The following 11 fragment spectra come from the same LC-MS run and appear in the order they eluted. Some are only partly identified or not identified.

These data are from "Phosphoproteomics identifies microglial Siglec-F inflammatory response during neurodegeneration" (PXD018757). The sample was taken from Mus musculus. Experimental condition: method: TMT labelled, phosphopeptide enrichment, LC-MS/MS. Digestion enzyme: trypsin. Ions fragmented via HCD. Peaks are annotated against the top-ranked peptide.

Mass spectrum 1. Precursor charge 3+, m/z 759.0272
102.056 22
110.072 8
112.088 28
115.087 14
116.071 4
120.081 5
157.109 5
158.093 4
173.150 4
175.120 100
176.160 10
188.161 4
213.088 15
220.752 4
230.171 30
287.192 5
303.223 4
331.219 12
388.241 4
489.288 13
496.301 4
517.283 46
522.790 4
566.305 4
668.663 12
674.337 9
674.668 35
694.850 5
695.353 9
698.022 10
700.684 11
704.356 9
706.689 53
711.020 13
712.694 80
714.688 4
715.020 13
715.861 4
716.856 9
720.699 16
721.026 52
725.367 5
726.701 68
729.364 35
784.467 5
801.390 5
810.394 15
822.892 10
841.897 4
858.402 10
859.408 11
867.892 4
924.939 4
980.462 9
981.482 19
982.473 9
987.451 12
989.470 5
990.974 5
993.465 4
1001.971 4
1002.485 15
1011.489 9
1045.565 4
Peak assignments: imm E at 102.06, imm R-NH3 at 112.09, imm F at 120.08, y1-H2O at 157.11, y1-NH3 at 158.09, y1 at 175.12, whole tag at 230.17, a1 at 303.22, b1 at 331.22, b2 at 388.24, a3 at 489.29, b3 at 517.28, b5 at 729.36, b6 at 858.40, b6 iso1 at 859.41, b7 at 987.45
Plausible peptides:
  (tmt)-TGEPDEEEGTFRS(ph)SIRR: 40%
  (tmt)-TGEPDEEEGTFRSS(ph)IRR: 35%
  (tmt)-TGEPDEEEGT(ph)FRSSIRR: 15%
Localization is not certain.
Observed mass: 2274.060 Da

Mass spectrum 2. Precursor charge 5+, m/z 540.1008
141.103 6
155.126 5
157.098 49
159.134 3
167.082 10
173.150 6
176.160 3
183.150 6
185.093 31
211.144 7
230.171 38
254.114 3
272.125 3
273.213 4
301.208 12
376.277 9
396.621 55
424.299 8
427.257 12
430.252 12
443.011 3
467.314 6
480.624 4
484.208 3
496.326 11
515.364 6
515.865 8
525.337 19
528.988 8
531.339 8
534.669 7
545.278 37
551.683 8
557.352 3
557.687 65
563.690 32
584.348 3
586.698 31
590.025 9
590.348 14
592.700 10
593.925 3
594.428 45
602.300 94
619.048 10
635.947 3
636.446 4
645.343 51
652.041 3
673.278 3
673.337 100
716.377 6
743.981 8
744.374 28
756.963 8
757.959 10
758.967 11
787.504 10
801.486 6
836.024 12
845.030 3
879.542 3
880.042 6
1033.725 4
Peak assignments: int PS-CO at 157.10, int PS-H2O at 167.08, int PS at 185.09, whole tag at 230.17, int SPS-H2O at 254.11, int SPS at 272.13, a1 at 273.21, b1 at 301.21, y1 at 376.28, y4(3+) at 396.62, b2 at 430.25, y7(3+) at 528.99, b3 at 545.28, y9(3+) at 590.35, y4(2+) at 594.43, b4 at 602.30, y5-H3PO4(2+) at 635.95, y5-H3PO4(2+) iso1 at 636.45, a5 at 645.34, b5 at 673.34, a6 at 716.38, y7-H3PO4(2+) at 743.98, b6 at 744.37, y8-H3PO4(2+) at 787.50, y9-H3PO4(2+) at 836.02, y10-H3PO4(2+) at 879.54, y10-H3PO4(2+) iso1 at 880.04
Plausible peptides:
  (tmt)-AEDGAAPSPSSET(ph)PK(tmt)K(tmt)K(tmt): 95%
Observed mass: 2695.468 Da

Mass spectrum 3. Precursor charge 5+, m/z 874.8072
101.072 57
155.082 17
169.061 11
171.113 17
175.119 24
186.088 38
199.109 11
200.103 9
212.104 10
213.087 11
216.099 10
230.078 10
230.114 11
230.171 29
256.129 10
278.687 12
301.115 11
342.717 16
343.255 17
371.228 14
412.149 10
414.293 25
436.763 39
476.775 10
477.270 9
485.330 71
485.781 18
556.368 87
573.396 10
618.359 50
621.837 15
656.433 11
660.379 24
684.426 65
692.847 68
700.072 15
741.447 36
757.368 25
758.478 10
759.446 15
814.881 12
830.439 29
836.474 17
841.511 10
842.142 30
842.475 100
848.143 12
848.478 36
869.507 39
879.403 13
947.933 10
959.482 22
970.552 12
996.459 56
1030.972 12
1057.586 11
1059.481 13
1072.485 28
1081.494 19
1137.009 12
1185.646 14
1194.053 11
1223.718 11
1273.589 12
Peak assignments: imm Q at 101.07, int GP at 155.08, int VA at 171.11, y1 at 175.12, int QG at 186.09, int PT at 199.11, int AQ at 200.10, int QT-H2O at 212.10, int PD at 213.09, int SQ at 216.10, int DGG at 230.08, int QT at 230.11, whole tag at 230.17, int GPT at 256.13, int QDG at 301.12, b1 at 343.26, b2 at 414.29, b3 at 485.33, b4 at 556.37, y6 at 618.36, a5 at 656.43, b5 at 684.43, y13(2+) at 692.85, b6 at 741.45, y14(2+) at 757.37, y15(2+) at 814.88, y8 at 830.44, a7 at 841.51, b7 at 869.51, y16(2+) at 879.40, y17(2+) at 947.93, y9 at 959.48, b8 at 970.55, y18(2+) at 996.46, y19-H3PO4(2+) at 1030.97, b9 at 1057.59, y20-H3PO4(2+) at 1081.49, b10 at 1185.65
Plausible peptides:
  (tmt)-LAAAQGQTSQGPTQDGGALETS(ph)PHEDEPRGDEPDVASVSR: 95%
Observed mass: 4369.000 Da

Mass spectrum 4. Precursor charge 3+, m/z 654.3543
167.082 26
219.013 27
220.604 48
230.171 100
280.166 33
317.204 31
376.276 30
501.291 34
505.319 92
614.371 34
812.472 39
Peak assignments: whole tag at 230.17, b1 at 317.20, y1 at 376.28, b3 at 501.29, y2 at 505.32, b4 at 614.37
Plausible peptides:
  (tmt)-SPSLS(ph)PSPPSPIEK(tmt): 50%
  (tmt)-SPSLSPS(ph)PPSPIEK(tmt): 25%
  (tmt)-SPSLSPSPPS(ph)PIEK(tmt): 15%
Localization is not certain.
Observed mass: 1960.041 Da

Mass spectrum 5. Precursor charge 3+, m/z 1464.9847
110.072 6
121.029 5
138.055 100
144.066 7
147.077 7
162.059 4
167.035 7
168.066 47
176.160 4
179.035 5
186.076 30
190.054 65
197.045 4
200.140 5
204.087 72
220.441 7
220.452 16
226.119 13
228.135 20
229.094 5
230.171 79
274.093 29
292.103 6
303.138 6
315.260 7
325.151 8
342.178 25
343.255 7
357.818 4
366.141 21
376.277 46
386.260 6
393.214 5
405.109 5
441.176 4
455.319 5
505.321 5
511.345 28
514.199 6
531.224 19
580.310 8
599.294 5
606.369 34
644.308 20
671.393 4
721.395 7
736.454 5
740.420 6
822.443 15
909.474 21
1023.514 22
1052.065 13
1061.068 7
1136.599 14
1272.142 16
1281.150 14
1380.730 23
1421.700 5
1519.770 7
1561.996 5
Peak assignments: a1 at 162.06, b1 at 190.05, whole tag at 230.17, b2 at 303.14, int LNN at 342.18, y1 at 376.28, int DC(cam)E at 405.11, int PGDGN at 441.18, y2 at 505.32, b4-NH3 at 514.20, b4 at 531.22, b5-CH4SO at 580.31, y3 at 606.37, b5 at 644.31, int PK(tmt)ES at 671.39, y4 at 721.40, y5 at 822.44, y6 at 909.47, y7 at 1023.51, y8 at 1136.60, y10 at 1380.73
Plausible peptides:
  (ac)-M(ox)LNNLTDC(cam)EDGDGGANPGDGNPK(tmt)ESS(ph)PFINSTDTEK(tmt): 70%
  (ac)-M(ox)LNNLTDC(cam)EDGDGGANPGDGNPK(tmt)ES(ph)SPFINSTDTEK(tmt): 15%
  something else: 15%
Localization is not certain.
Observed mass: 4391.932 Da

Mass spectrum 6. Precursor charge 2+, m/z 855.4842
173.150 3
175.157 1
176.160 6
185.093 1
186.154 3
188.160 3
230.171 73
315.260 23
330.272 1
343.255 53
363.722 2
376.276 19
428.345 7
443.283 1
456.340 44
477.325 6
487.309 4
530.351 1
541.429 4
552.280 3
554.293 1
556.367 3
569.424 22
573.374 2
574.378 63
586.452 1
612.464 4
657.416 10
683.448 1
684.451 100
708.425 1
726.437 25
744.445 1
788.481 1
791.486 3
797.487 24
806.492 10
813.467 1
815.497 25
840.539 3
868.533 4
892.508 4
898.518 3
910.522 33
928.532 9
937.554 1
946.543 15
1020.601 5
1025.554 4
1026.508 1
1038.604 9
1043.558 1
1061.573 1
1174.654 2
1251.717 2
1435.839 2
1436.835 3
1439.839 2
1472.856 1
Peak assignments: int PS at 185.09, whole tag at 230.17, a1 at 315.26, b1 at 343.26, y1 at 376.28, a2 at 428.35, b2 at 456.34, y2 at 477.33, a3 at 541.43, y3-H2O at 556.37, b3 at 569.42, y3 at 574.38, y4-H3PO4 at 657.42, b4 at 684.45, y5-H3PO4 at 744.45, precursor-H3PO4(2+) at 806.49, a6 at 840.54, b6 at 868.53, y7-H3PO4 at 928.53, b7-H2O at 937.55, y7 at 1026.51, b8-H3PO4 at 1038.60, y8-H3PO4 at 1043.56
Plausible peptides:
  (tmt)-LLLDPSST(ph)PTK(tmt): 90%
  (tmt)-LLLDPSS(ph)TPTK(tmt): 5%
Localization is not certain.
Observed mass: 1708.954 Da

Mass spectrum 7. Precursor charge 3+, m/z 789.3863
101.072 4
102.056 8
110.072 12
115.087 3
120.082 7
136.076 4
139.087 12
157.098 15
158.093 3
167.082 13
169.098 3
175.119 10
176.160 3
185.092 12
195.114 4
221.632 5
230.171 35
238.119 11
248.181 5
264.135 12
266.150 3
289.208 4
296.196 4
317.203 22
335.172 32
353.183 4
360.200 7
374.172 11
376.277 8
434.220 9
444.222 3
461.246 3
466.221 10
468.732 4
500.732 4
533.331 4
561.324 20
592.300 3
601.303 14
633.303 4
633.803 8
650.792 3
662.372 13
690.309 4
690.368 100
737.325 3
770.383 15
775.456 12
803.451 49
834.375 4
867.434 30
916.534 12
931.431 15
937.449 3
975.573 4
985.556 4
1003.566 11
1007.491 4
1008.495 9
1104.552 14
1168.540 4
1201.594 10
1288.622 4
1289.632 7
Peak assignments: imm Q at 101.07, imm E at 102.06, imm F at 120.08, int SP-CO at 157.10, y1-NH3 at 158.09, int SP-H2O at 167.08, int PA at 169.10, y1 at 175.12, int SP at 185.09, int PP at 195.11, whole tag at 230.17, int PPA at 266.15, a1 at 289.21, b1 at 317.20, int SPPA at 353.18, y3 at 360.20, int PFE at 374.17, y8-CH4SO(2+) at 434.22, y4-NH3 at 444.22, y4 at 461.25, y8(2+) at 466.22, y9-H3PO4(2+) at 500.73, a3 at 533.33, b3 at 561.32, y12-H3PO4(2+) at 633.30, a4 at 662.37, b4 at 690.37, y6 at 737.33, y7-CH4SO at 770.38, a5 at 775.46, b5 at 803.45, y7 at 834.38, y8-CH4SO at 867.43, b6 at 916.53, y8 at 931.43, a7 at 975.57, b7-H2O at 985.56, b7 at 1003.57, y11-H3PO4 at 1168.54
Plausible peptides:
  (tmt)-SPFEIISPPAS(ph)PPEM(ox)TGQR: 99%
Observed mass: 2365.137 Da

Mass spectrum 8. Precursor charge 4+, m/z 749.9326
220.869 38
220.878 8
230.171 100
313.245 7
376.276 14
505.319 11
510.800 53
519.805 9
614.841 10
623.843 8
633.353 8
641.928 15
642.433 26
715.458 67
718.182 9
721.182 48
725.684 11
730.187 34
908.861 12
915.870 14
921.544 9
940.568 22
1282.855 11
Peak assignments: whole tag at 230.17, y1 at 376.28, y2 at 505.32, b5-H3PO4(2+) at 510.80, b7-H3PO4(2+) at 623.84, y7(2+) at 641.93, y4 at 715.46, y7 at 1282.86
Plausible peptides:
  (tmt)-NYK(tmt)SS(ph)PEIQEPIK(tmt)PLEK(tmt): 80%
  (tmt)-NYK(tmt)S(ph)SPEIQEPIK(tmt)PLEK(tmt): 10%
Localization is not certain.
Observed mass: 2995.701 Da

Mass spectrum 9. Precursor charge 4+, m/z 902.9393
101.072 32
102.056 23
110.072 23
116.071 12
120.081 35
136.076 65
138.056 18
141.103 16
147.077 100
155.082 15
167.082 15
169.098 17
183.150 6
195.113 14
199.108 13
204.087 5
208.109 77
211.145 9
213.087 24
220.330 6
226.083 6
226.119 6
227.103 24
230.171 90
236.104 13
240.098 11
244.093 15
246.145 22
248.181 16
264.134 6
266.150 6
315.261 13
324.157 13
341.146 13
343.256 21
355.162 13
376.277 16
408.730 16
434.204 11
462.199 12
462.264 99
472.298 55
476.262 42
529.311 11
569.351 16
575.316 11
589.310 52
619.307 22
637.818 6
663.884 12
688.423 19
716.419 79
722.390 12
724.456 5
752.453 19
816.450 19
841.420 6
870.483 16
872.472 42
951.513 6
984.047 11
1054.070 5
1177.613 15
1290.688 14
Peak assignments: imm Q at 101.07, imm E at 102.06, imm F at 120.08, y1 at 147.08, whole tag at 230.17, y2 at 246.15, a1 at 315.26, int PPE at 324.16, int PQD at 341.15, b1 at 343.26, b2 at 472.30, b3 at 569.35, a4 at 688.42, b4 at 716.42, int PDVM(ox)K(tmt) at 816.45, b6-H3PO4 at 872.47
Plausible peptides:
  (tmt)-IEPFSS(ph)PPELPDVM(ox)K(tmt)PQDSGGSANEQAVQ: 65%
  (tmt)-IEPFS(ph)SPPELPDVM(ox)K(tmt)PQDSGGSANEQAVQ: 20%
Localization is not certain.
Observed mass: 3607.728 Da

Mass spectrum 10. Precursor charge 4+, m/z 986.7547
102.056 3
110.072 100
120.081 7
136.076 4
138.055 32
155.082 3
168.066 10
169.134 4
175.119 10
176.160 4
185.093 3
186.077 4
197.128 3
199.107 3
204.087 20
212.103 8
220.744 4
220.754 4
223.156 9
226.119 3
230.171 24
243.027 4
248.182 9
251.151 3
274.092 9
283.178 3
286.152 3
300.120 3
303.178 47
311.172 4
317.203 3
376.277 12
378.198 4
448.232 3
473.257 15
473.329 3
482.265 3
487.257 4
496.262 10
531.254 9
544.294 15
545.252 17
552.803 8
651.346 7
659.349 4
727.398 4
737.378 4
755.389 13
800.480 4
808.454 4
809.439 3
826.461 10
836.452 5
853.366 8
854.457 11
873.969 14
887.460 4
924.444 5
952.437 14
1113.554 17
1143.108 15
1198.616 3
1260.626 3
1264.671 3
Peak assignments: imm E at 102.06, imm H at 110.07, imm F at 120.08, int PV-CO at 169.13, y1 at 175.12, int PV at 197.13, int PN at 212.10, int HI-CO at 223.16, whole tag at 230.17, int HI at 251.15, y2-NH3 at 286.15, y2 at 303.18, int PNV at 311.17, b1 at 317.20, int PNVH at 448.23, b3-H3PO4 at 473.26, b8-H3PO4(2+) at 496.26, b4-H3PO4 at 544.29, b8(2+) at 545.25, b9-H3PO4(2+) at 552.80, y5 at 659.35, b6-H3PO4 at 755.39, y11(2+) at 809.44, b6 at 853.37, b7-H3PO4 at 854.46, y12(2+) at 873.97, y7 at 887.46, a7 at 924.44, b7 at 952.44, y9 at 1113.55, y17(2+) at 1143.11, y18-H2O(2+) at 1198.62, y10 at 1260.63
Plausible peptides:
  (tmt)-SSS(ph)APNVHINTIEPVNIDEK(tmt)FPEVELQDQR: 60%
  (tmt)-SS(ph)SAPNVHINTIEPVNIDEK(tmt)FPEVELQDQR: 35%
Localization is not certain.
Observed mass: 3942.990 Da

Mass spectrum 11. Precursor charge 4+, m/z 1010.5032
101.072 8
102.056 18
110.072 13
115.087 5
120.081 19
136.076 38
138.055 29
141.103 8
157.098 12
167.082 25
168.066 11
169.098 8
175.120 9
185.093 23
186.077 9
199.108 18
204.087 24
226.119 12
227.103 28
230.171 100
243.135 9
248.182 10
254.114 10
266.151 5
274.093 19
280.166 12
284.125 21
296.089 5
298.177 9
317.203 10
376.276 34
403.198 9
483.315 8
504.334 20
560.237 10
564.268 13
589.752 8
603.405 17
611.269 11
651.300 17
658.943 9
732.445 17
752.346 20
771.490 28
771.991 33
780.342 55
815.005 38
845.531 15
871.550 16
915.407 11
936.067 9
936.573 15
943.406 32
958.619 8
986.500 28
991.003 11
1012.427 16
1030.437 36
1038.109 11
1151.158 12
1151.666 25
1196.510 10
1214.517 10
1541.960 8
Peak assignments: imm Q at 101.07, imm E at 102.06, imm F at 120.08, imm Y at 136.08, int SP-CO at 157.10, int SP-H2O at 167.08, int SP at 185.09, int PE-CO at 199.11, int PE at 227.10, whole tag at 230.17, int IE at 243.14, int PSI-H2O at 280.17, int PEG at 284.13, int PSI at 298.18, b1 at 317.20, y1 at 376.28, y2 at 504.33, int PEGFE at 560.24, b3 at 564.27, y3 at 603.41, b4 at 651.30, y4 at 732.45, a5 at 752.35, y9(2+) at 771.49, y9(2+) iso1 at 771.99, b5 at 780.34, y10(2+) at 815.01, y5 at 845.53, y11(2+) at 871.55, a6 at 915.41, y12(2+) at 936.07, y12(2+) iso1 at 936.57, b6 at 943.41, y6 at 958.62, b7-H2O at 1012.43, b7 at 1030.44, y14(2+) at 1038.11, y16(2+) at 1151.16, y16(2+) iso1 at 1151.67, b9-H2O at 1196.51, b9 at 1214.52, y9 at 1541.96
Plausible peptides:
  (tmt)-SSC(cam)SEYSPSIES(ph)DPEGFEISPEK(tmt)IIEVQK(tmt): 80%
  (tmt)-SSC(cam)SEYSPS(ph)IESDPEGFEISPEK(tmt)IIEVQK(tmt): 15%
Localization is not certain.
Observed mass: 4037.984 Da